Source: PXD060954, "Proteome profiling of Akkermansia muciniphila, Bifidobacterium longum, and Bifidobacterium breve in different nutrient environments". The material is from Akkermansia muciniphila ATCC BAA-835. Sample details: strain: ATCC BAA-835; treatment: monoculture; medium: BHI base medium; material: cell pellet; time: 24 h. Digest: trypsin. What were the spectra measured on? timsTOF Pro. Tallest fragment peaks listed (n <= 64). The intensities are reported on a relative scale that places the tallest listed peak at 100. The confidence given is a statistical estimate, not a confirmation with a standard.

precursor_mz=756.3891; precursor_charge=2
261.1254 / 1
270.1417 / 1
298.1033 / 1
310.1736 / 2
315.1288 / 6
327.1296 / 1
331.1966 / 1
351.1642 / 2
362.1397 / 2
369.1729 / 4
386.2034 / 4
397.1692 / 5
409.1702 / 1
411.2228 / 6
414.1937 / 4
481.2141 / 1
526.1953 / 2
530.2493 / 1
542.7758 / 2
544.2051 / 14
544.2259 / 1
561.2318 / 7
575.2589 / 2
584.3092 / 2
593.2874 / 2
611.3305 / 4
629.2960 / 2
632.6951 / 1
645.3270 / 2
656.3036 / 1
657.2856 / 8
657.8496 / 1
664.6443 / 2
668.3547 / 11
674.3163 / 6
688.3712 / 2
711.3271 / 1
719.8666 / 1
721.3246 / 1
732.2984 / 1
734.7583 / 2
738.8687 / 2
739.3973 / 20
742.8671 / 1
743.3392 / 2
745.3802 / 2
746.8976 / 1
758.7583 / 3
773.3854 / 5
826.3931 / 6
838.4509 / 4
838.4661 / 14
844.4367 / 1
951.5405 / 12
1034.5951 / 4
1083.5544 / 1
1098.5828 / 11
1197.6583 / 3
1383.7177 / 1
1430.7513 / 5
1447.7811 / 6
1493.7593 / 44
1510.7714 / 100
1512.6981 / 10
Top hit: QADVM(ox)IVAGTVTYK
Chance of being right: 99%
Modified residues: oxidation on M5 | Precursor mass error: -4.3 ppm | Bond coverage: 10 of 13 | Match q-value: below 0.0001 | Protein's organism: Akkermansia muciniphila | Order taken from the database: A2-D3, T10-V11, Y13-K14
Peaks accounted for: 298.1033 (b3-NH3+), 310.1736 (y2+), 315.1288 (b3+), 362.1397 (internal DVM(ox)), 386.2034 (a4+), 397.1692 (b4-NH3+), 411.2228 (y3+), 414.1937 (b4+), 544.2051 (b5-NH3+), 561.2318 (b5+), 611.3305 (y5+), 656.3036 (b6-H2O+), 657.2856 (b6-NH3+), 668.3547 (y6+), 674.3163 (b6+), 739.3973 (y7+), 773.3854 (b7+), 838.4661 (y8+), 951.5405 (y9+), 1083.5544 (b11-H2O+), 1098.5828 (y10+), 1197.6583 (y11+), 1383.7177 (y13+)